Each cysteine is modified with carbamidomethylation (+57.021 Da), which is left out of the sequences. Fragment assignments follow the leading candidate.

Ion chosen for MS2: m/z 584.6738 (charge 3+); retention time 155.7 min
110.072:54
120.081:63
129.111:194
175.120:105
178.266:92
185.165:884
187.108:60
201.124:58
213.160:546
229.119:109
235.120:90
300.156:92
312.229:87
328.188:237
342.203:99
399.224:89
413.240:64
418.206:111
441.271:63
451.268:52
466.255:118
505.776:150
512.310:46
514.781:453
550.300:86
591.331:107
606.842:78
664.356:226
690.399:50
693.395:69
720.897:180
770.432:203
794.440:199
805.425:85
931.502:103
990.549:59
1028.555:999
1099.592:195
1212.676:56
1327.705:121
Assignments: imm(H) at 110.072 | y1 at 175.120 | a2 at 185.165 | internal-ID-28 at 201.124 | b2 at 213.160 | internal-ID at 229.119 | internal-PH at 235.120 | internal-DLA at 300.156 | b3 at 312.229 | internal-VID at 328.188 | internal-IDL at 342.203 | internal-IDLA at 413.240 | internal-VIDL at 441.271 | y3 at 451.268 | y7^2 at 466.255 | y8-18^2 at 505.776 | y8^2 at 514.781 | y9^2 at 550.300 | y10^2 at 606.842 | y11^2 at 664.356 | y5 at 693.395 | y12^2 at 720.897 | y13^2 at 770.432 | y6 at 794.440 | y7 at 931.502 | y8 at 1028.555 | y9 at 1099.592 | y10 at 1212.676 | y11 at 1327.705
Best candidate: LVVIDLAPHTLEYLR
Estimated probability: 0.99
PTMs: none | Monoisotopic mass: 1750.9982 Da | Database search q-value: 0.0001 | Protein match: Probable methyltransferase transcriptional regulator protein, ArsR family (RHE_CH02872, Q2K696) | Position in protein: 256-270 | Precursor neutral mass: 1751.000 Da

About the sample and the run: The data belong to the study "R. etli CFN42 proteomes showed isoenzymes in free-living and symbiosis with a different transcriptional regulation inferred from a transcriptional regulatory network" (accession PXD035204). The sample derives from Rhizobium etli CFN 42. Recorded for this sample: strain: CFN42; material: free-living cells; setting: free-living culture; time: 6 h growth; medium: minimal medium with ammonium chloride and succinate. Proteins were proteolysed with trypsin. The instrument was LTQ, and the fragmentation method was HCD.